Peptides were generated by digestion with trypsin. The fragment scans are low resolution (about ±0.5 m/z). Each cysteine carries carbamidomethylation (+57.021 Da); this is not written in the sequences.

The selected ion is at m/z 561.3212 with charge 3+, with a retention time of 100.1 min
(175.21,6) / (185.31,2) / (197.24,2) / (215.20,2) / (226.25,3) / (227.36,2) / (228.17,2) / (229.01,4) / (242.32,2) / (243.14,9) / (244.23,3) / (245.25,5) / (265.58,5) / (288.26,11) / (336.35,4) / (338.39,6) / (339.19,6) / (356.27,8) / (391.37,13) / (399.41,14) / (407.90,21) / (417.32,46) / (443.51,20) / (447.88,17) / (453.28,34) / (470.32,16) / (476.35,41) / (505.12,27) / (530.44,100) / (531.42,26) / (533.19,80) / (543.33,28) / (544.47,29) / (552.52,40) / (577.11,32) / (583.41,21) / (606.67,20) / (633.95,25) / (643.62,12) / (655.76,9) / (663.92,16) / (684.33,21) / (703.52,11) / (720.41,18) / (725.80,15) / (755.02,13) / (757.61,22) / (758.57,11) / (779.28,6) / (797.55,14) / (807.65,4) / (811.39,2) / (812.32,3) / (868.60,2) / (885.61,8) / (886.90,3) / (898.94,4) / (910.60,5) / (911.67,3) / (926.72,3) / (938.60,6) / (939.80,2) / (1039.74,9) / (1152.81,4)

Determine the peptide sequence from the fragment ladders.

With a charge of 3+, the precursor at m/z 561.3212 amounts to 1680.942 Da as a neutral molecule.

From a start of water plus a proton (19.018), the y ions read from the C-terminal end:
y1 175.21: +156.19 = R
y2 288.26: +113.05 = L/I
y3 417.32: +129.06 = E
y4 530.44: +113.12 = L/I
y5 643.62: +113.18 = L/I
y6 757.61: +113.99 = N
y7 885.61: +128.00 = K/Q
Difference between MH+ and the last y ion: 796.34 = an unresolved gap

b ions read from the N-terminal end; the starting point is a proton (1.007):
b2 243.14: +242.13 = a gap that may be E + L/I, or K/Q + N (this step gives no order)
b3 356.27: +113.13 = L/I
b? 684.33: +328.06 = an unresolved gap
b? 797.55: +113.22 = L/I
b? 1039.74: +242.19 = a gap that may be E + L/I, or K/Q + N (this step gives no order)
b? 1152.81: +113.07 = L/I

The steps fix [242.13]L[328.06]L(K/Q)NLLELR, where a mass stands for residues that they leave open. L is written for L/I.

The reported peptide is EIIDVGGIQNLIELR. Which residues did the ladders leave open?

- EI: calculated 242.127, observed 242.13
- DVGG: calculated 328.138, observed 328.06
Whole peptide: calculated 1680.941 Da, measured 1680.942.

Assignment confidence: high, 99%
Interpreted peaks: 175.21 is y1, 288.26 is y2, 417.32 is y3, 530.44 is y4, 643.62 is y5, 757.61 is y6, 885.61 is y7, 443.51 is y7^2, 606.67 is y11^2, 663.92 is y12^2, 720.41 is y13^2, 243.14 is b2, 356.27 is b3, 684.33 is b7, 797.55 is b8, 1039.74 is b10, 1152.81 is b11, 577.11 is b11^2, 868.60 is y7-17, 338.39 is b3-18, 453.28 is b4-18, 215.20 is a2, 399.41 is b8^2 or y3-18, 531.42 is y4 M+1, 758.57 is y6 M+1